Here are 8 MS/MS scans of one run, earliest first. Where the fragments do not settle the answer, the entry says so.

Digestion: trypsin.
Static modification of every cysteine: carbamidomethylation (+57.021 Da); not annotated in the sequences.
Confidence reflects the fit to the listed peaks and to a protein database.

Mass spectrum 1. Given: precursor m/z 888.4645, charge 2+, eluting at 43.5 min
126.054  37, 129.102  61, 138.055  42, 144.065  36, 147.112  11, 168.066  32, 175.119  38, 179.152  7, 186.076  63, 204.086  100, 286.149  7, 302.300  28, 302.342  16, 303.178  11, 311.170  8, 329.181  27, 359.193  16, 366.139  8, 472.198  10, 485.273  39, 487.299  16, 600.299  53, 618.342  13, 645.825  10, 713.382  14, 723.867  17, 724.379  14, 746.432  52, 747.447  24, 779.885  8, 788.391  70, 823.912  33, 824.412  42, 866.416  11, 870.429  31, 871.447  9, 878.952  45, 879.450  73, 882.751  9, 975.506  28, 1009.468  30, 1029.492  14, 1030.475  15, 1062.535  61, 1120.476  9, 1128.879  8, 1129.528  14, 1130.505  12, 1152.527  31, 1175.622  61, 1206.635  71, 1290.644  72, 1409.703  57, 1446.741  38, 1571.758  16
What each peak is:
* 175.119 = y1 +R
* 303.178 = y2 +Q
* 487.299 = y4 +AL
* 618.342 = y5 +M
* 746.432 = y6 +K
* 975.506 = y8 +ND
* 1062.535 = y9 +S
* 1175.622 = y10 +L
* 1290.644 = y11 +D
* 645.825 = y11^2+
* 1446.741 = y13 +GV
* 723.867 = y13^2+
* 788.391 = y14^2+ +E
* 823.912 = y15^2+ +A
* 329.181 = b3 +KAE
* 485.273 = b5 +GV
* 600.299 = b6 +D
* 713.382 = b7 +L
* 1029.492 = b10 +SND
* 286.149 = y2-NH3
* 779.885 = y14-NH3^2+
* 311.170 = b3-H2O
* 878.952 = precursor-H2O^2+
* 879.450 = precursor-NH3^2+
* 824.412 = y15^2+ M+1
Rank 1: KAEGVDLSNDKMALQR at M+1
Confidence: confident
Share of listed intensity explained: 51%

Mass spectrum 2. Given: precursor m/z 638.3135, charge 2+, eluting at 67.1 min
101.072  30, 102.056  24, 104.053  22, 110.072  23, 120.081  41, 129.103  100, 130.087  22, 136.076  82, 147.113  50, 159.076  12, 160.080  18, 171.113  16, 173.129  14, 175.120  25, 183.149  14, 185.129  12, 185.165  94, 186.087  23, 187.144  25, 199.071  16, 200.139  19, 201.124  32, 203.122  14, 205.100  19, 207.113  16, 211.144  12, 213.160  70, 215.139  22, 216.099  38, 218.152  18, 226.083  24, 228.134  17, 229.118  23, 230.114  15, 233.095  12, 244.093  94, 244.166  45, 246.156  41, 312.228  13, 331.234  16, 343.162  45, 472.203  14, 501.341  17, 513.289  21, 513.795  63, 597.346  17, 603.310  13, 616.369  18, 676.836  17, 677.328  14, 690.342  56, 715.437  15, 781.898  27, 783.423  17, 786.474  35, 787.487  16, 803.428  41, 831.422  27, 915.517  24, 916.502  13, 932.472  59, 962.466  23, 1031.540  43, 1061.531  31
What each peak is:
* 175.120 = y1 +R
* 246.156 = y2 +A
* 603.310 = y5 +LED
* 690.342 = y6 +S
* 803.428 = y7 +L
* 932.472 = y8 +E
* 1031.540 = y9 +V
* 244.093 = b2 +NE
* 343.162 = b3 +V
* 472.203 = b4 +E
* 226.083 = b2-H2O
* 216.099 = a2
* 102.056 = E immonium
Rank 1: NEVELSLEDAR at M+1
Confidence: confident
Share of listed intensity explained: 27%

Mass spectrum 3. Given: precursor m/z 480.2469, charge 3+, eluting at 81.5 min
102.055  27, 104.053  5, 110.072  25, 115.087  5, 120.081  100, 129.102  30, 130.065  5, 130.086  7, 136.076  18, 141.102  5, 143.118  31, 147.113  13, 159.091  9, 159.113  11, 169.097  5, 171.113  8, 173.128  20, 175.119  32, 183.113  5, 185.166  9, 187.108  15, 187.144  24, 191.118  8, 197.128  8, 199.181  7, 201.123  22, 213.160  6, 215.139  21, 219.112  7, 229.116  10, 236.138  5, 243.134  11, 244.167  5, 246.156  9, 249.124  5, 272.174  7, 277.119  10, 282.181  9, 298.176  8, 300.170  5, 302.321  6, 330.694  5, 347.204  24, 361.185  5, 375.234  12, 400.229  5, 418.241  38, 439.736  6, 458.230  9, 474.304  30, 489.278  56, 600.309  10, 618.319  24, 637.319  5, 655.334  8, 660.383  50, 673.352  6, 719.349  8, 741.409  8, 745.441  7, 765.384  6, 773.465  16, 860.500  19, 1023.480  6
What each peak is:
* 175.119 = y1 +R
* 246.156 = y2 +A
* 347.204 = y3 +T
* 418.241 = y4 +A
* 489.278 = y5 +A
* 618.319 = y6 +E
* 765.384 = y7 +F
* 1023.480 = y9 +EE
* 215.139 = b2 +LT
* 400.229 = y4-H2O
* 236.138 = y5-H2O^2+
* 600.309 = y6-H2O
* 197.128 = b2-H2O
* 298.176 = b3-H2O
* 655.334 = b6-H2O
* 187.144 = a2
* 173.128 = internal TV-CO
* 183.113 = internal TV-H2O
* 201.123 = internal TV
* 229.116 = internal VE
* 249.124 = internal EF-CO
* 277.119 = internal EF
* 102.055 = E immonium
* 120.081 = F immonium
Rank 1: LTTVEEFEAATAR at M+1
Confidence: confident
Share of listed intensity explained: 51%

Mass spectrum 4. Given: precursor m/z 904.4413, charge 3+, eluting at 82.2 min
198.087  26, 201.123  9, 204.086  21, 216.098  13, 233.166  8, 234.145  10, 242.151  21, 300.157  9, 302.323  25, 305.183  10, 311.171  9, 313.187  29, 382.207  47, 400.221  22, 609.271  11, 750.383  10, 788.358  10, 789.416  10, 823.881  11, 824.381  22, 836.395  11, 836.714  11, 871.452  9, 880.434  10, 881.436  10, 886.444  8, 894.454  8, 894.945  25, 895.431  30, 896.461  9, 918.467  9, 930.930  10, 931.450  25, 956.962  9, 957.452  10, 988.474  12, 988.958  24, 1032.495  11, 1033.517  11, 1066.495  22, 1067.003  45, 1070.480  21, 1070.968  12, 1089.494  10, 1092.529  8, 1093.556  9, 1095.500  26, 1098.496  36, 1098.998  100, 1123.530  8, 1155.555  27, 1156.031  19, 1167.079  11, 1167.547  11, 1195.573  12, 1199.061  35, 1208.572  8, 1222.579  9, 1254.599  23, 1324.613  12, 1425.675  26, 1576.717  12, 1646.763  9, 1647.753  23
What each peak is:
* 234.145 = y2 +SK
* 305.183 = y3 +A
* 750.383 = y7
* 1092.529 = y10 +NDL
* 788.358 = y15^2+
* 1646.763 = y16 +A
* 823.881 = y16^2+
* 880.434 = y17^2+ +I
* 930.930 = y18^2+ +T
* 988.474 = y19^2+ +D
* 1098.496 = y21^2+ +GY
* 313.187 = b3 +ALQ
* 400.221 = b4 +S
* 1066.495 = y21-CH4SO^2+
* 1089.494 = y21-H2O^2+
* 382.207 = b4-H2O
* 931.450 = b9-H2O
* 198.087 = internal ASG-H2O
* 216.098 = internal ASG
* 824.381 = y16^2+ M+1
* 1067.003 = y21-CH4SO^2+ M+1
* 1098.998 = y21^2+ M+1
* 1647.753 = y16 M+1
Rank 1: ALQSIGYDTIASGDSHNDLGM(ox)IQASK at M+3
Confidence: probable
Share of listed intensity explained: 46%

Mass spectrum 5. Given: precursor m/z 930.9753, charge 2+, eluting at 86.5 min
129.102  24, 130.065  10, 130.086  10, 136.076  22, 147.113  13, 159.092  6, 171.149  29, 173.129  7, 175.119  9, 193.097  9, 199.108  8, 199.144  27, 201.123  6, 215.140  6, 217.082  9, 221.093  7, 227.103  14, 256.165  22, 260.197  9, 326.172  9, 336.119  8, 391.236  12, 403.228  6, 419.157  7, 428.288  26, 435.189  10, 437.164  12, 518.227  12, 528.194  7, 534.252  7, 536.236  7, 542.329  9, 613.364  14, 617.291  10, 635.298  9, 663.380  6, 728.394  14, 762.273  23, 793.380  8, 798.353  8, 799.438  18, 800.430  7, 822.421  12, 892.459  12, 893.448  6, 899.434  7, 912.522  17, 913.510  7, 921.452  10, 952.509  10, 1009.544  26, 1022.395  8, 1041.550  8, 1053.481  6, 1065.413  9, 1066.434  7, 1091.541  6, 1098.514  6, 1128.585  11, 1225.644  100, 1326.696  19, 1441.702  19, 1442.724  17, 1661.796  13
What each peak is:
* 147.113 = y1 +K
* 260.197 = y2 +L
* 428.288 = y4 +PA
* 542.329 = y5 +N
* 613.364 = y6 +A
* 728.394 = y7 +D
* 799.438 = y8 +A
* 912.522 = y9 +L
* 1041.550 = y10 +E
* 1128.585 = y11 +S
* 1225.644 = y12 +P
* 1326.696 = y13 +T
* 1441.702 = y14 +D
* 1661.796 = y16 +GY
* 199.144 = b2 +VV
* 256.165 = b3 +G
* 534.252 = b5 +YD
* 635.298 = b6 +T
* 129.102 = y1-H2O
* 130.086 = y1-NH3
* 617.291 = b6-H2O
* 171.149 = a2
* 921.452 = precursor-H2O^2+
* 193.097 = internal GY-CO
* 199.108 = internal TP
* 217.082 = internal DT
* 221.093 = internal GY
* 336.119 = internal GYD
* 435.189 = internal VGYD
* 437.164 = internal GYDT
* 136.076 = Y immonium
Rank 1: VVGYDTPSELADANPALK at M+1
Confidence: confident
Share of listed intensity explained: 63%

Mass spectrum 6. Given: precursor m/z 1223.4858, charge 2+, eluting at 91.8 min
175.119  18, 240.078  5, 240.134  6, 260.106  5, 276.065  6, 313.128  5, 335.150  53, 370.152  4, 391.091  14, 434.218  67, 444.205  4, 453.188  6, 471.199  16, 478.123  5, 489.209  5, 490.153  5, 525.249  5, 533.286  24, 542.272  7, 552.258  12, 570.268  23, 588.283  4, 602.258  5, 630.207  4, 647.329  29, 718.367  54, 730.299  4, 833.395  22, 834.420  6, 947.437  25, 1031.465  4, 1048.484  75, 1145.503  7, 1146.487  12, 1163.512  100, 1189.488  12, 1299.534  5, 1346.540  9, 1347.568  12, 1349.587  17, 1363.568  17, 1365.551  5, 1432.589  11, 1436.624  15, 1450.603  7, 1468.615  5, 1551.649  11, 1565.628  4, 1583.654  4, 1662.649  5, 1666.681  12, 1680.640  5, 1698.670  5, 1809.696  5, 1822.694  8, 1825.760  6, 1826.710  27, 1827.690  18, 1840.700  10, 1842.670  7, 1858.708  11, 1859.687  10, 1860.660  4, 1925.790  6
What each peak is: none made
Rank 1: no confident match

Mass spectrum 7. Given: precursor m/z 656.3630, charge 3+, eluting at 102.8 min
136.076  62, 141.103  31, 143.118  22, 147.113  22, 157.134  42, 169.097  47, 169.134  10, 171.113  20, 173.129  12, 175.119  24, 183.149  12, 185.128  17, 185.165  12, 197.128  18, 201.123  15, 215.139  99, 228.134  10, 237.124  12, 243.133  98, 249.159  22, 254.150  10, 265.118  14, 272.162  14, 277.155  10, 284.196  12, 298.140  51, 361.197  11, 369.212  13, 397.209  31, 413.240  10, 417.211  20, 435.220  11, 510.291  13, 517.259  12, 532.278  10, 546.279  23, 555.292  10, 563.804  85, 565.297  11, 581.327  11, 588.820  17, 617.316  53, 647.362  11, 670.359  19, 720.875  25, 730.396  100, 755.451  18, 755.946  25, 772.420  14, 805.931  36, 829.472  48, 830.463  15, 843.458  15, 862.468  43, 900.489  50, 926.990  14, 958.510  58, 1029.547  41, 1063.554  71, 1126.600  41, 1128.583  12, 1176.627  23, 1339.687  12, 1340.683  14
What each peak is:
* 147.113 = y1 +K
* 517.259 = y5
* 730.396 = y7 +GR
* 843.458 = y8 +I
* 900.489 = y9 +G
* 1063.554 = y10 +Y
* 532.278 = y10^2+
* 1176.627 = y11 +I
* 588.820 = y11^2+
* 1339.687 = y12 +Y
* 670.359 = y12^2+
* 720.875 = y13^2+ +T
* 805.931 = y15^2+ +GL
* 862.468 = y16^2+ +I
* 926.990 = y17^2+ +E
* 243.133 = b2 +IE
* 413.240 = b4 +IG
* 772.420 = b7-H2O
* 215.139 = a2
* 143.118 = internal IG-CO
* 171.113 = internal IG
* 228.134 = internal GIG
* 237.124 = internal TY-CO
* 249.159 = internal YI-CO
* 265.118 = internal TY
* 277.155 = internal YI
* 284.196 = internal IGL
* 435.220 = internal GLTY
* 136.076 = Y immonium
* 1340.683 = y12 M+1
Rank 1: IEIGLTYIYGIGRPSADK at M+1
Confidence: confident
Share of listed intensity explained: 51%

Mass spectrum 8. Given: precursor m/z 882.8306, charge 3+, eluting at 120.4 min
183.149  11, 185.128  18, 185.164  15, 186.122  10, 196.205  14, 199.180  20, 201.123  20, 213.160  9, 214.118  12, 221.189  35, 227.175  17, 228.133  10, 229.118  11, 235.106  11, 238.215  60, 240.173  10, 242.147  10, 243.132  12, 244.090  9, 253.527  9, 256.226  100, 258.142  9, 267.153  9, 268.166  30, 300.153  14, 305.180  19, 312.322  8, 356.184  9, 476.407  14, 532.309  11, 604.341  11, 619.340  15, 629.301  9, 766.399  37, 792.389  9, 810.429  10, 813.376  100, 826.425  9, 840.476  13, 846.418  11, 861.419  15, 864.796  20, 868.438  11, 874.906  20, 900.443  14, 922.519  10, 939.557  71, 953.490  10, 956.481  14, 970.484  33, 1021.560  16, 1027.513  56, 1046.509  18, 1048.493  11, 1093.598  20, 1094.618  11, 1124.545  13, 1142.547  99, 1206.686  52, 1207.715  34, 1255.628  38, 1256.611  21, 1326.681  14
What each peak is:
* 305.180 = y3 +TGK
* 532.309 = y5 +NL
* 619.340 = y6 +S
* 766.399 = y7 +F
* 970.484 = y9 +GF
* 1027.513 = y10 +G
* 1142.547 = y11 +D
* 1255.628 = y12 +I
* 1326.681 = y13 +A
* 227.175 = b2 +II
* 840.476 = b8
* 939.557 = b9 +V
* 1206.686 = b12 +PGL
* 186.122 = y2-H2O
* 201.123 = y4-NH3^2+
* 258.142 = y5-NH3^2+
* 953.490 = y9-NH3
* 1124.545 = y11-H2O
* 922.519 = b9-NH3
* 199.180 = a2
* 268.166 = internal PGL
* 300.153 = internal AID
Rank 1: IIGLSLENVPGLLAIDGGFFSNLTGK at M+1
Confidence: confident
Share of listed intensity explained: 44%